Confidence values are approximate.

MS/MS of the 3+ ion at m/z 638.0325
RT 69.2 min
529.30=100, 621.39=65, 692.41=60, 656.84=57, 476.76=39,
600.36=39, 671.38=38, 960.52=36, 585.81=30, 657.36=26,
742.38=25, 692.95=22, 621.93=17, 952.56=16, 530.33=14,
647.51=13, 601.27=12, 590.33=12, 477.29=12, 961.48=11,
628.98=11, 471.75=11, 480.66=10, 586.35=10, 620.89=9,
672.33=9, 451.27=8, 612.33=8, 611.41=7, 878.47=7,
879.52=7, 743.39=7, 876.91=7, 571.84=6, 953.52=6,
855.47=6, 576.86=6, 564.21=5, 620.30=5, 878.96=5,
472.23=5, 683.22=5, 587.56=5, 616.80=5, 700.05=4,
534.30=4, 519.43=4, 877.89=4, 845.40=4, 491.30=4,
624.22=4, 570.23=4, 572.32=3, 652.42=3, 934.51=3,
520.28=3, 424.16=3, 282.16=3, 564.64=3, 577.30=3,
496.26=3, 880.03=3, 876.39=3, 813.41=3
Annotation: 529.30 (y5), 600.36 (y6 +A), 671.38 (y7 +A), 742.38 (y8 +A), 855.47 (y9 +I), 952.56 (y10 +P), 476.76 (y10++), 534.30 (y11++ +D), 519.43 (b2 +(tmtpro)-TL), 590.33 (b3 +A), 647.51 (b4 +G), 845.40 (b6 +PT), 960.52 (b7 +D), 585.81 (b9++ +PI), 621.39 (b10++ +A), 656.84 (b11++ +A), 692.41 (b12++ +A), 934.51 (y10-H2O), 572.32 (b3-H2O), 491.30 (a2), 530.33 (y5 iso1), 601.27 (y6 iso1), 672.33 (y7 iso1), 743.39 (y8 iso1), 953.52 (y10 iso1), 961.48 (b7 iso1)
Matches:
#1 (tmtpro)-TLAGPTDPIAAAPGSIR (0.99)
Chemical formula: C78[13C]7H143N21[15N]2O26
Error: +0.3 ppm
Intensity explained: 70%
Cleavages seen: 10 of 16

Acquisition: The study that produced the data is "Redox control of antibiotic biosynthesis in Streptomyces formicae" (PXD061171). The sample under study is from Streptomyces formicae. The digesting enzyme was trypsin. Instrument: Orbitrap Eclipse, CID. The fragment scans are low resolution (about ±0.5 m/z).